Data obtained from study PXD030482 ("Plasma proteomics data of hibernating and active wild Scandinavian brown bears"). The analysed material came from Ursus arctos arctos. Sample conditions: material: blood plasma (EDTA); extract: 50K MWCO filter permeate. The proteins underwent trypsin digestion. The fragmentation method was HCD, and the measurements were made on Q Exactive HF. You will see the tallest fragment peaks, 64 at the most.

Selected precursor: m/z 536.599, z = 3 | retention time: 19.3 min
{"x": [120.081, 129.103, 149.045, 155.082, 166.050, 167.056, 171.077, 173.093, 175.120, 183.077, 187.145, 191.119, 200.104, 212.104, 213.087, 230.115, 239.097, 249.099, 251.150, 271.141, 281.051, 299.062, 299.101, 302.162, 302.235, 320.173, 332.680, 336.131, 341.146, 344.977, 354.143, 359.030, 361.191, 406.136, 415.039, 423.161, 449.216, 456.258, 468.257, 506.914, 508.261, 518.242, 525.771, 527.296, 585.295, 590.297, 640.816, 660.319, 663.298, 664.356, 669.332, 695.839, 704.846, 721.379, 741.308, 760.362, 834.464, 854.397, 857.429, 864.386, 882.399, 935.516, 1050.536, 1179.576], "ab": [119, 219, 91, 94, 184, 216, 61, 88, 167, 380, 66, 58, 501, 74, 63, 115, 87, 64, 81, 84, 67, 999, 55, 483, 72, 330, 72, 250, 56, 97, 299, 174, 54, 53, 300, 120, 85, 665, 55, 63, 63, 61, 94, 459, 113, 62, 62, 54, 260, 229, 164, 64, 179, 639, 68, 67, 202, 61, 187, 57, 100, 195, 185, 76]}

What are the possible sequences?
AQAGTEDTLGHAPSPR
ID confidence: 0.99

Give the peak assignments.
y1 175.120
y4 456.258
y5 527.296
y6 664.356
y6²⁺ 332.680
y7 721.379
y7²⁺ 361.191
y8 834.464
y9 935.516
y9²⁺ 468.257
y10 1050.536
y10²⁺ 525.771
y11 1179.576
y11²⁺ 590.297
y12²⁺ 640.816
y13²⁺ 669.332
y14²⁺ 704.846
b2 200.104
b3 271.141
y13-H2O²⁺ 660.319
y14-H2O²⁺ 695.839
y15-NH3²⁺ 760.362
b2-NH3 183.077
int. AGT-H2O 212.104
int. AGT 230.115

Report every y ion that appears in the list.
y1, y4, y5, y6, y7, y8, y9, y10, y11, y12, y13 and y14.

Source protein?
Uncharacterized protein (A0A452RMT4, Ursus americanus), residues 62 to 77; the same sequence is also encoded elsewhere (other genes: 1).